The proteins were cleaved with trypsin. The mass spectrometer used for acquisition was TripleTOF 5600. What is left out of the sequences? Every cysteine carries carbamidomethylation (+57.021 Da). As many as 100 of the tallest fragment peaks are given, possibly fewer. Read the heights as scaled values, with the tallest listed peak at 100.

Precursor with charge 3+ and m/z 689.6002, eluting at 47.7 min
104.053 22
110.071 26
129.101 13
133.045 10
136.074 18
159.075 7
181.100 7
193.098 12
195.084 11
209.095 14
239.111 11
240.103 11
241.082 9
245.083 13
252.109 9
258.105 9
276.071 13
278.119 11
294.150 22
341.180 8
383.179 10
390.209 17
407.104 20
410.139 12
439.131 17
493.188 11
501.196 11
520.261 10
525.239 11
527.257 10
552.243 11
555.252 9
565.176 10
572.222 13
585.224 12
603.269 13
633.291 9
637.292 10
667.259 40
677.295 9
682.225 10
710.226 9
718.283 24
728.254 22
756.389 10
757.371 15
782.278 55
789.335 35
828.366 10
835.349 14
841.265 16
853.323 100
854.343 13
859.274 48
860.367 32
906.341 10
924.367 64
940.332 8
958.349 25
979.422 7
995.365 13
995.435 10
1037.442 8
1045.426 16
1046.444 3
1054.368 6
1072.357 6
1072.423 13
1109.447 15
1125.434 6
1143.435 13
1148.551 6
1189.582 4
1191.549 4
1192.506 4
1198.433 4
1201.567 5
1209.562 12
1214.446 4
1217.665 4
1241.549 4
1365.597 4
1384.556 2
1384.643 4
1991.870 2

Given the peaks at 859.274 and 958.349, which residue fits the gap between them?
Gap: 99.075 | Match: valine (V) | Residue mass: 99.068

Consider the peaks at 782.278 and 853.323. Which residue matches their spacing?
The separation is 71.045, consistent with alanine (A) at residue mass 71.037.

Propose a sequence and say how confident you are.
{"ASMCDYMVNAAADDEEM[Oxidation]K": "99%"}

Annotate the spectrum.
immonium M at 104.053; y1-H2O at 129.101; immonium Y at 136.074; b2 at 159.075; y2 at 294.150; internal MCD at 407.104; internal DYM at 410.139; internal CDY at 439.131; y4 at 552.243; b5 at 565.176; y5 at 667.259; b6-H2O at 710.226; y6 at 782.278; b7-H2O at 841.265; y7 at 853.323; b7 at 859.274; y8-CH4SO at 860.367; y8-H2O at 906.341; y8 at 924.367; b8-H2O at 940.332; b8 at 958.349; b9-H2O at 1054.368; y10 at 1109.447; b10-H2O at 1125.434; b10 at 1143.435; b11 at 1214.446

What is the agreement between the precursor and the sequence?
The calculated m/z equals 689.5985; accordingly, the error equals +2.4 ppm.

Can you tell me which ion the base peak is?
You are looking at y7 at m/z 853.323, which corresponds to the last 7 residues (ADDEEMK), charge 1+.